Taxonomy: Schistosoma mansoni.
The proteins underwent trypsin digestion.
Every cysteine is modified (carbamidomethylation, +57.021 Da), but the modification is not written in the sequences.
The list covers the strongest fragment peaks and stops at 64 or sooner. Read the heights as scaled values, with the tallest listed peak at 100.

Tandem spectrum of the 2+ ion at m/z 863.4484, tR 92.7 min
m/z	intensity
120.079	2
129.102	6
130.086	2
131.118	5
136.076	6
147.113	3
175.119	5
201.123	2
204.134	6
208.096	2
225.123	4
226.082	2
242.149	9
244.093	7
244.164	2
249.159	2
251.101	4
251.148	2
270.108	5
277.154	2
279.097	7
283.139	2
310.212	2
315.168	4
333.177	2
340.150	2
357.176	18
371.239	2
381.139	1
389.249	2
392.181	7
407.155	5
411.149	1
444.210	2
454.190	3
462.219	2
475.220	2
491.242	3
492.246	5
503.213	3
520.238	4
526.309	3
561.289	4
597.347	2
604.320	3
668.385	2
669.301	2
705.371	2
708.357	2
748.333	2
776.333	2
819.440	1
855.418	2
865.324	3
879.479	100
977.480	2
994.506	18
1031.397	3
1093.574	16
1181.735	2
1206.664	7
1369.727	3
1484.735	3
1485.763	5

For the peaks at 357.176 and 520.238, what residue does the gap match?
Here the gap is 163.062, a match for tyrosine (Y) with its residue mass of 163.063.

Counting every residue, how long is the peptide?
Residue count: 15.

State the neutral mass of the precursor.
The neutral mass is 1724.882 Da, from (m/z − 1.00728) × 2.

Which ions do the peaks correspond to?
879.479 y(8), 357.176 b(3), 994.506 y(9), 1093.574 y(10), 242.149 b(2), 392.181 int(DYL), 279.097 int(DY), 244.093 int(QD), 1206.664 y(11), 136.076 imm Y, 175.119 y(1), 492.246 a(4), 407.155 int(QDY), 520.238 b(4), 225.123 b(2)-17, 251.101 int(DY-28), 1484.735 y(13), 526.309 y(4), 1369.727 y(12), 503.213 b(4)-17, 604.320 int(PNAAHL), 340.150 b(3)-17, 249.159 int(YL-28), 277.154 int(YL), 977.480 y(9)-17, 668.385 y(6), 597.347 y(5), 389.249 y(3), 371.239 y(3)-18, 283.139 int(PNA), 251.148 int(HL)

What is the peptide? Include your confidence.
LQDYLVDPNAAHLTR
Reliability: confident

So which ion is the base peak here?
m/z 879.479 represents y(8), namely the last 8 residues (PNAAHLTR), charge 1+.

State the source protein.
Epidermal growth factor receptor kinase substrate eps8-related protein (A0A5K4ED01), residues 289 to 303; the same sequence is also encoded elsewhere (other genes: 2).